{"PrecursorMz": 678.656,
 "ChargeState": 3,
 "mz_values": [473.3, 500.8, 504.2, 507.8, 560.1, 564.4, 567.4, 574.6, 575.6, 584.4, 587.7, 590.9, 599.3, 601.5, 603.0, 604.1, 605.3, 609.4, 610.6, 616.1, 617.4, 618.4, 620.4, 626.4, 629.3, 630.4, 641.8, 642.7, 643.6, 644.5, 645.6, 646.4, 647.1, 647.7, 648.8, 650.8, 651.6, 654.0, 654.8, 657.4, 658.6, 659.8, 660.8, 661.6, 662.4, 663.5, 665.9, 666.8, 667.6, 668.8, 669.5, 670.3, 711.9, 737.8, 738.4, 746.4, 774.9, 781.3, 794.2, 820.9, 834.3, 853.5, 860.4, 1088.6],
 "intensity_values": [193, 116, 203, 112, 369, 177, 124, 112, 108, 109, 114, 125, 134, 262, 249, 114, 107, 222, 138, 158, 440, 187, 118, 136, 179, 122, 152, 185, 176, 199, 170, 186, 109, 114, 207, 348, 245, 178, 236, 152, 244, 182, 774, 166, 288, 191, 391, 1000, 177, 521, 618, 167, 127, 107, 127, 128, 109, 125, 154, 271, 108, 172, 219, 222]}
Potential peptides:
#1 LGLSNESEEELSEGSPQTK [90%]
Share of listed intensity explained: 16%; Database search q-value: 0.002; Species: Ceratopteris richardii
What each peak is: [(473.3, "y4"), (560.1, "y5"), (601.5, "b11 2+"), (603.0, "y11 2+"), (617.4, "y6"), (618.4, "y6 isotope"), (746.4, "y7"), (781.3, "b15 2+"), (1088.6, "b10")]

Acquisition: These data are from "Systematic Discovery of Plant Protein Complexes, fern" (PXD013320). The sample under study is from Ceratopteris richardii. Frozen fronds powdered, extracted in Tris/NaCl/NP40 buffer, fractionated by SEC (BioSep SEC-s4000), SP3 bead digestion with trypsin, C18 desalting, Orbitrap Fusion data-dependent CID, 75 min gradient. Recorded for this sample: run type: fraction series; material: frond extract; extract: native extract, size exclusion chromatography. Cleaved with trypsin. Spectra were acquired on Orbitrap Fusion. Fragments were measured at unit resolution, so match them within 0.5 m/z.